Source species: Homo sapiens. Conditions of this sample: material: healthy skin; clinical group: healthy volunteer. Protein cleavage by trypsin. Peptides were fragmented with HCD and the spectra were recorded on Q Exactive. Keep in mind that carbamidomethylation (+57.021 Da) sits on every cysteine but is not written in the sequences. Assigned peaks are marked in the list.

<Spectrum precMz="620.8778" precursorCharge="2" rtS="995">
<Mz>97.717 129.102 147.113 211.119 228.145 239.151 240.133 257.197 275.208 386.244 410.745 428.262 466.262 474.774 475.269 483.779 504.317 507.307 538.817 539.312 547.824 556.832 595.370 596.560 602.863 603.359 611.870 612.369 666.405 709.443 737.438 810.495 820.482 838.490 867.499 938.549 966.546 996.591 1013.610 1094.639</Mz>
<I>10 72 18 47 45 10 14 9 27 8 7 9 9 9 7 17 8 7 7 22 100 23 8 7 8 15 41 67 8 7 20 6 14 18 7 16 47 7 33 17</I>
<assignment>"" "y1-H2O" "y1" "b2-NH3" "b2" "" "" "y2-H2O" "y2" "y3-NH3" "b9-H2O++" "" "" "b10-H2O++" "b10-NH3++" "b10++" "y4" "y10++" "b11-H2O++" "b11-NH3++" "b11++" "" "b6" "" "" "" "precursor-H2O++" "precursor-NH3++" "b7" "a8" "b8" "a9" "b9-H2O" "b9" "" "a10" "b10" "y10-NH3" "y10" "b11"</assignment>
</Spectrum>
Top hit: ARPAKAAATQKK 0.99
Elemental formula: C53H97N19O15
Precursor error: -0.1 ppm
Explained intensity: 87%
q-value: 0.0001
Neutral mass: 1239.741 Da